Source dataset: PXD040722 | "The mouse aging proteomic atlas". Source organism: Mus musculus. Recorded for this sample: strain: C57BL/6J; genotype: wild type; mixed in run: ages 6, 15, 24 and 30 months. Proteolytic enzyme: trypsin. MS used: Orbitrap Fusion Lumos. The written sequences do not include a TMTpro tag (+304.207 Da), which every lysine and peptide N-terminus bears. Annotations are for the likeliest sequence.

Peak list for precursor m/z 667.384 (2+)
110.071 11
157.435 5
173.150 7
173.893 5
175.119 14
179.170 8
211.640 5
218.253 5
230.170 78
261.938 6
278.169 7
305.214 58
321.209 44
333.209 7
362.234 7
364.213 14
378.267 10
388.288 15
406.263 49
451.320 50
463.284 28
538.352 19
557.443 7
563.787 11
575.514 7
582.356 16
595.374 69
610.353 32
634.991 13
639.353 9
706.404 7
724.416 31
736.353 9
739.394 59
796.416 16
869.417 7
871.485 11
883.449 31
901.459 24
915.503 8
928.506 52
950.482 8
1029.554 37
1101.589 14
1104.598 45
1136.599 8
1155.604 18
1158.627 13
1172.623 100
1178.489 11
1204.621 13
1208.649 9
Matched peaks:
305.214	tag ion
378.267	a1
406.263	b1
451.320	y1
463.284	b2
538.352	y2
582.356	a3
595.374	y3
610.353	b3
706.404	y4-H2O
724.416	y4
739.394	b4
796.416	b5
871.485	y5
883.449	b6
928.506	y6
Call: TGFEGSK (prob. 0.99)
Mods: only the fixed ones | Molecular formula: C47[13C]14H98N10[15N]4O18 | Explained intensity: 47% | Species: Mus musculus | Measured neutral mass: 1332.753 Da | Order not fixed by the main ion series: none